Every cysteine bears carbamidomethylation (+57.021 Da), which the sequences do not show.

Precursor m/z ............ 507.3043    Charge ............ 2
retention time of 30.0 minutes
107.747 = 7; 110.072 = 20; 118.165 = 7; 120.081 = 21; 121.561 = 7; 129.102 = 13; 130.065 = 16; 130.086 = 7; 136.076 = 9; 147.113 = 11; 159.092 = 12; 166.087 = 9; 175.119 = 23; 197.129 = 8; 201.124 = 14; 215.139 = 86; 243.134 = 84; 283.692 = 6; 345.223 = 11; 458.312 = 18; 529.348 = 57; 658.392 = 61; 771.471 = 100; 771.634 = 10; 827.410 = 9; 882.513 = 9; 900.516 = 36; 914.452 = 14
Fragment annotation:
y1 +R: 175.119
y4 +LQL: 529.348
y5 +E: 658.392
y6 +L: 771.471
y7 +E: 900.516
b2 +IE: 243.134
y7-H2O: 882.513
a2: 215.139
Call: IELELQLR
Conf.: 70%
Could also be: LELIQELR (confidence 20%); LEIVEAAIR (confidence 5%)
Another sequence also explains some of the peaks.
Precursor neutral mass: 1012.594 Da

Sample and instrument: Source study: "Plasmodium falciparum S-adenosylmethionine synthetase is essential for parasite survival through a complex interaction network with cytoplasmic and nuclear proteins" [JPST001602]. Sample details: organism: Plasmodium falciparum; strain: NF54; extract: streptavidin pull-down of biotinylated proteins; method: nanoLC-MS/MS Orbitrap Exploris 480 DDA positive mode. Enzymatic digestion was performed using trypsin. The peptide ions were fragmented by HCD.